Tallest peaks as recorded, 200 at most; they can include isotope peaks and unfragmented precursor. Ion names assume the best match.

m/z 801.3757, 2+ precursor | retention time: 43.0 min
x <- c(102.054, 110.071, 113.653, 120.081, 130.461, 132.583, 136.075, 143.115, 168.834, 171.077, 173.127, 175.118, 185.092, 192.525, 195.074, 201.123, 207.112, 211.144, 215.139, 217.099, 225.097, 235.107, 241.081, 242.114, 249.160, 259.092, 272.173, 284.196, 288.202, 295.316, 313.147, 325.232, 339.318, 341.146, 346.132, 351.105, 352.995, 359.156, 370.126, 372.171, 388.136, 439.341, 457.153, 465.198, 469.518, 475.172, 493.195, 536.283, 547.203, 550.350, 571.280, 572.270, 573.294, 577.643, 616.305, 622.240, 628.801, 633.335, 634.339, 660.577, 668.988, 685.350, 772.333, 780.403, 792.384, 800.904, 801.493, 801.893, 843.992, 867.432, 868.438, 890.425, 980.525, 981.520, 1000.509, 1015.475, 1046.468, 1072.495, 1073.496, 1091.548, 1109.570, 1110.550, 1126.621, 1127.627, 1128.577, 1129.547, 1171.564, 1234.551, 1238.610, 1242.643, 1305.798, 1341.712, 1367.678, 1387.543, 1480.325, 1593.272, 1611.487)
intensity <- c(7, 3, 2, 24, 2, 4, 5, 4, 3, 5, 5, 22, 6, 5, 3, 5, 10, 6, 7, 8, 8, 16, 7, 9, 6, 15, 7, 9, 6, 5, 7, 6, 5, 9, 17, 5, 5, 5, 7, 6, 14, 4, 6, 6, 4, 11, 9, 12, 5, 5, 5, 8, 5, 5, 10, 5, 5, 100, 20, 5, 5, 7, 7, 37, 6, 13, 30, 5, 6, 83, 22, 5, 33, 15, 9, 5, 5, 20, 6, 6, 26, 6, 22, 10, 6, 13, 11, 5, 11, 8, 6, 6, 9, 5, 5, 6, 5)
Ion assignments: y1 175.118 | y4 536.283 | y5 633.335 | y6 780.403 | y7 867.432 | y8 980.525 | y9 1109.570 | y10 1238.610 | b2 235.107 | b4 493.195 | b5 622.240 | y5-NH3 616.305 | y9-H2O 1091.548 | b2-H2O 217.099 | a2 207.112 | a4 465.198 | precursor-H2O 2+ 792.384 | int IS-CO 173.127 | int IS 201.123 | int EE-H2O 241.081 | int EE 259.092 | int EEE-H2O 370.126 | int EEE 388.136 | imm E 102.054 | imm F 120.081 | imm Y 136.075 | y5 isotope 634.339 | y7 isotope 868.438 | y8 isotope 981.520
Proposed peptide: FSEEEISFPPTYR
Reliability: 99%
Modifications: none; Formula: C74H104N16O24; Error: -2.6 ppm; Matched intensity: 54%; Bonds covered: 9 of 12; Precursor neutral mass: 1600.737 Da; Stretches of unproven order: F1-S2, P10-Y12

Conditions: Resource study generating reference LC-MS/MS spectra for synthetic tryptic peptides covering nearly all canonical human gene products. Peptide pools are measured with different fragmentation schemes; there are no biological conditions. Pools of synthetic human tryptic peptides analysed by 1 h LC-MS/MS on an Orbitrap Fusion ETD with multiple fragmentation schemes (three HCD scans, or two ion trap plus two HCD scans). Sample conditions: run type: standard. The experiment used HCD for fragmentation. Source: synthetic peptides.